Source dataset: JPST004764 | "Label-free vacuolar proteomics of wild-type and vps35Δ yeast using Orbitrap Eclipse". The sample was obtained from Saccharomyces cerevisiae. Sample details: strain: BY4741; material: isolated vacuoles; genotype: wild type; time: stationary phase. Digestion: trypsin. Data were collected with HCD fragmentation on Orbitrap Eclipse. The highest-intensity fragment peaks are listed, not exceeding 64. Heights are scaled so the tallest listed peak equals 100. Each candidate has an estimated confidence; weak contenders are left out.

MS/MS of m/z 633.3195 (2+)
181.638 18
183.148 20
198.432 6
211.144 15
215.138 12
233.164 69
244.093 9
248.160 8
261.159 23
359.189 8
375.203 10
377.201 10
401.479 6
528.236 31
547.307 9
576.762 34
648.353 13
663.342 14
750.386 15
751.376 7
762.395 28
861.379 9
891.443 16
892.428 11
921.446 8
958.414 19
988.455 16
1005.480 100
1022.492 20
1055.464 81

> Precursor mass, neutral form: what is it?
1264.624 Da = 2 × (m/z − 1.00728).

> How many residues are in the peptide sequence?
Length: 11 residues.

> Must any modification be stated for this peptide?
Nope.

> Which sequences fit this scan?
FLNENTGIETK (99%)

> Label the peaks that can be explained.
248.16 y2; 377.20 y3; 547.31 y5; 648.35 y6; 762.40 y7; 891.44 y8; 1005.48 y9; 261.16 b2; 375.20 b3; 359.19 y3-H2O; 988.46 y9-NH3; 233.16 a2; 244.09 int(NE)

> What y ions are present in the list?
y2, y3, y5, y6, y7, y8 and y9.

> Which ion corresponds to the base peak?
The ion at m/z 1005.480 is y9, corresponding to the last 9 residues (NENTGIETK), charge 1+.